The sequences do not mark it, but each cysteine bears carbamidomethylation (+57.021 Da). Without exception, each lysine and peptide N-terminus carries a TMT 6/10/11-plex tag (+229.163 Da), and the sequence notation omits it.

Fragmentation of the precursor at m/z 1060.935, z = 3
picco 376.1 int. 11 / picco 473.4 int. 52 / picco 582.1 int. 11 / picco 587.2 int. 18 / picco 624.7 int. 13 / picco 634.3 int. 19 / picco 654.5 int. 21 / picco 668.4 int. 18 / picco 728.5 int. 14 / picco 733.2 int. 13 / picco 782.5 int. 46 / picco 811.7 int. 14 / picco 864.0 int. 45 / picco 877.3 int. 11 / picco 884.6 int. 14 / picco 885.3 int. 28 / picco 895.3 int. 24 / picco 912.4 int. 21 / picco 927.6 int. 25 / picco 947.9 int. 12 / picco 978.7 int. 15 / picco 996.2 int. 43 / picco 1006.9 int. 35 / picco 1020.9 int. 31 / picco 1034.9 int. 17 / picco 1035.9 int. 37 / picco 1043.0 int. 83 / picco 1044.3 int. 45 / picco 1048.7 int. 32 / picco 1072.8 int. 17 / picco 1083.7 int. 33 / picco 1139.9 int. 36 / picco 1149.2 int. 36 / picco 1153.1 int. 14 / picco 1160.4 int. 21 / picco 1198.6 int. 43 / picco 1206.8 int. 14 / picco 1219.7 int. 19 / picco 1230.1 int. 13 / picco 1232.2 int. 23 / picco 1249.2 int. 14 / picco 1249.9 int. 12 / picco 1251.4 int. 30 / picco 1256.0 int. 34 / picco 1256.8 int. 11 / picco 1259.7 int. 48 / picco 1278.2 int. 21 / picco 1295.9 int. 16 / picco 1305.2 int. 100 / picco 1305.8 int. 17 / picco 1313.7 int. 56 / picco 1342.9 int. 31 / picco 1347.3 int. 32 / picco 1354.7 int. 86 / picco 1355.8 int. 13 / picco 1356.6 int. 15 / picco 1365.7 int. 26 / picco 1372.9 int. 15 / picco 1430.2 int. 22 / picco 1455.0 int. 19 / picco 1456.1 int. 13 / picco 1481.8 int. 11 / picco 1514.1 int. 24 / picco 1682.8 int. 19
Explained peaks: y1 (376.1) | y2 (473.4) | y6 (884.6) | y12 (1455.0) | y18^2+ (1232.2) | y19^2+ (1313.7) | b6^2+ (587.2) | b7^2+ (668.4) | b9^2+ (782.5) | b10^2+ (864.0) | b11^2+ (912.4) | b12^2+ (947.9) | b16^2+ (1149.2) | b17^2+ (1198.6) | b18^2+ (1256.0) | b19^2+ (1305.2) | b20^2+ (1354.7) | y4-17 (654.5) | b15-18^2+ (1083.7) | y12 M+1 (1456.1)
Peptide matches:
- LPDYKPYPMYPATTSLVNVVPK, probability 0.99
Theoretical neutral mass: 3179.7913 Da
Explained intensity: 41%
Bond coverage: 14 of 21
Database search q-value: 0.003
Protein match: Cyclin-dependent kinase 5 (CDK5, Q00535)
Residues: 233-254
Species: Homo sapiens
Precursor neutral mass: 3179.783 Da
Order taken from the database: L1-D3, K5-P6, P8-M9, T13-L16

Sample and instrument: The sample under study is from Homo sapiens. Peptides were generated by digestion with trypsin. Mass spectrometer: Orbitrap Fusion. Fragmentation method: CID. Fragments were measured at unit resolution, so match them within 0.5 m/z.